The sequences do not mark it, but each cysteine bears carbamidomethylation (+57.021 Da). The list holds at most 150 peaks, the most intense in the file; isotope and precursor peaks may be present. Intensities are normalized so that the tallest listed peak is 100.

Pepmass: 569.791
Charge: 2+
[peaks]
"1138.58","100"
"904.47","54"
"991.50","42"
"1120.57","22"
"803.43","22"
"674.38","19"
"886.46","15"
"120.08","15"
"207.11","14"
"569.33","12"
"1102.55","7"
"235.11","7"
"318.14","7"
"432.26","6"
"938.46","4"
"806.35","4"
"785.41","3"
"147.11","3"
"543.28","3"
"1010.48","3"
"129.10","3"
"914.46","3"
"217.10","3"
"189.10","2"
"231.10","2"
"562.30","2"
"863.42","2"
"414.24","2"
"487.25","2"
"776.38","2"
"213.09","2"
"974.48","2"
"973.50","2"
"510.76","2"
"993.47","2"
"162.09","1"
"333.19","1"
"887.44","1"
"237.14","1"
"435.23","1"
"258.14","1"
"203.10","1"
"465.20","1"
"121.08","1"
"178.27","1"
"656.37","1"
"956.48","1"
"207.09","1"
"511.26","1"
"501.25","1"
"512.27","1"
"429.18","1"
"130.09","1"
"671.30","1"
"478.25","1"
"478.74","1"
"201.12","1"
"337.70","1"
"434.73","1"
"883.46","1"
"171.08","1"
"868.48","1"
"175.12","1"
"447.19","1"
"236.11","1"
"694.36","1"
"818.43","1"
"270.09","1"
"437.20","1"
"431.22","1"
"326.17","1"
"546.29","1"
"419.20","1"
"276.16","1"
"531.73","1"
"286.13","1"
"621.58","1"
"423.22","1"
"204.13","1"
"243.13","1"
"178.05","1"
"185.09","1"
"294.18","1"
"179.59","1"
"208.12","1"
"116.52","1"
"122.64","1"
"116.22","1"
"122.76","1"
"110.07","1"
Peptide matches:
1. FSTELEREK [99%]
Modifications: none; Elemental formula: C49H79N13O18; Theoretical neutral mass: 1137.5666 Da; Cleavages seen: 7 of 8; Protein: Switch-associated protein 70 (Swap70, Q6A028); Location: 387-395; Taxon: Mus musculus; Observed mass: 1137.567 Da
Annotated peaks:
* 120.08 = imm F
* 121.08 = imm F isotope
* 129.10 = y1-H2O
* 130.09 = y1-NH3
* 147.11 = y1
* 203.10 = int(TE-CO)
* 207.11 = a2
* 208.12 = a2 isotope
* 213.09 = int(TE-H2O)
* 217.10 = b2-H2O
* 231.10 = int(TE)
* 235.11 = b2
* 236.11 = b2 isotope
* 243.13 = int(EL)
* 258.14 = y2-H2O
* 276.16 = y2
* 318.14 = b3-H2O
* 337.70 = y5 2+
* 414.24 = y3-H2O
* 432.26 = y3
* 437.20 = a4
* 447.19 = b4-H2O
* 465.20 = b4
* 487.25 = y8-H2O 2+
* 543.28 = y4-H2O
* 656.37 = y5-H2O
* 674.38 = y5
* 785.41 = y6-H2O
* 803.43 = y6
* 863.42 = b7
* 886.46 = y7-H2O
* 887.44 = y7-NH3
* 904.47 = y7
* 973.50 = y8-H2O
* 974.48 = y8-NH3
* 991.50 = y8
* 1138.58 = p

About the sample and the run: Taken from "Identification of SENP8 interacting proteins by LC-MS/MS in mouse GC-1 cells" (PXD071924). Taxonomy: Mus musculus. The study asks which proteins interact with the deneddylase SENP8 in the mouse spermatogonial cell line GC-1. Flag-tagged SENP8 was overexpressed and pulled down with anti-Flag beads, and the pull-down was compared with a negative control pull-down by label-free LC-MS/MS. The protein sample was treated with trypsin for digestion. The instrument used was Orbitrap Fusion Lumos. The peak lists were processed by MaxQuant, which moves fragments of known charge to their 1+ m/z.